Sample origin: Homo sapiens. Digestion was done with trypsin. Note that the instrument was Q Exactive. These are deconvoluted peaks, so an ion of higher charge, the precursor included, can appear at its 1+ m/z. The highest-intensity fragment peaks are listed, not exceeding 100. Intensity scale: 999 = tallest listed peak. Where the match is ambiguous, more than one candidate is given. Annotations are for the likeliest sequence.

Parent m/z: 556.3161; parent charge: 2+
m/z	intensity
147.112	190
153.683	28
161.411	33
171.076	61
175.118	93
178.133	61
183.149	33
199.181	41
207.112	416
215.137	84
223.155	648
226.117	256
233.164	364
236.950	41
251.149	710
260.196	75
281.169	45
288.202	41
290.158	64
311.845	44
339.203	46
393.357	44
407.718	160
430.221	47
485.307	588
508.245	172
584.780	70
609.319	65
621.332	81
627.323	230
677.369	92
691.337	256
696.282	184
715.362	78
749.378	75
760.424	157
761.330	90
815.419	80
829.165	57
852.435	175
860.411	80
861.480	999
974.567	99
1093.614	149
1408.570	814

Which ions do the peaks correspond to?
147.11 is y(1), 260.20 is y(2), 485.31 is y(4), 861.48 is y(8), 974.57 is y(9), 251.15 is b(2), 627.32 is b(6), 852.44 is b(8), 223.16 is a(2), 215.14 is int(LT), 226.12 is int(PQ), 339.20 is int(PQI)

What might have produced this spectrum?
1) HLTGFAPQIK (confidence 99%)

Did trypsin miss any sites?
No missed cleavages.